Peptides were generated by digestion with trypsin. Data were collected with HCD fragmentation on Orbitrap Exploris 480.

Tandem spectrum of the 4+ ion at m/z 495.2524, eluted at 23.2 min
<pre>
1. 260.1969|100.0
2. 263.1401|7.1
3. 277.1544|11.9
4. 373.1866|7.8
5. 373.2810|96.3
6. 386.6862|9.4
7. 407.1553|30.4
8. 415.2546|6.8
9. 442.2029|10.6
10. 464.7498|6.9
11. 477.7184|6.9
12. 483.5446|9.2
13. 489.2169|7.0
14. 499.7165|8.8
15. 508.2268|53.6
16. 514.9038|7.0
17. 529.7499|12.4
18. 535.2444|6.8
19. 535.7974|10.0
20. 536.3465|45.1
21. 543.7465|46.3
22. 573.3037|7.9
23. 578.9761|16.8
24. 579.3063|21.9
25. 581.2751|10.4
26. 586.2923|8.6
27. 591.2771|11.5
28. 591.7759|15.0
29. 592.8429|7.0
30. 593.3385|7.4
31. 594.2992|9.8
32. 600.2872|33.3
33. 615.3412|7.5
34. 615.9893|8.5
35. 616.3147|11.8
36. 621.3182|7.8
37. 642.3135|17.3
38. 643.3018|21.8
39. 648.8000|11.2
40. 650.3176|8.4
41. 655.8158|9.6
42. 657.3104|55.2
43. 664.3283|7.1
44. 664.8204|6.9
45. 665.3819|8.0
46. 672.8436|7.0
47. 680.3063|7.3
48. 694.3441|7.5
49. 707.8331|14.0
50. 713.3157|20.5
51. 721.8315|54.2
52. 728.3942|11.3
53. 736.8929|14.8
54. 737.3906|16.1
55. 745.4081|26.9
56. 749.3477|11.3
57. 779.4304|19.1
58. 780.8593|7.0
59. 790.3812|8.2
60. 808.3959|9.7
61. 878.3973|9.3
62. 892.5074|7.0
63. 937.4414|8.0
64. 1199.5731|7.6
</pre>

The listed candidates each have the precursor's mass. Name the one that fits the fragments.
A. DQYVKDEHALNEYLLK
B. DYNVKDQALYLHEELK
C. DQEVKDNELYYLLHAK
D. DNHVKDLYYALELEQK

Answer: A
Compare the matched b and y ions: 18 for A, 1 for B, 2 for C and 1 for D.

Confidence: firm, 99%
Peak labels: {"260.1969": "y2", "373.2810": "y3", "536.3465": "y4", "665.3819": "y5", "779.4304": "y6", "892.5074": "y7", "672.8436": "y11(2+)", "736.8929": "y12(2+)", "578.9761": "y14(3+)", "407.1553": "b3", "749.3477": "b6", "878.3973": "b7", "508.2268": "b8(2+)", "543.7465": "b9(2+)", "1199.5731": "b10", "600.2872": "b10(2+)", "657.3104": "b11(2+)", "721.8315": "b12(2+)", "664.3283": "y11-17(2+)", "616.3147": "b5-18", "499.7165": "b8-17(2+)", "591.2771": "b10-18(2+)", "591.7759": "b10-17(2+)", "648.8000": "b11-17(2+)", "713.3157": "b12-17(2+)", "263.1401": "YV internal", "277.1544": "YL internal", "579.3063": "y14(3+) iso1", "737.3906": "y12(2+) iso1"}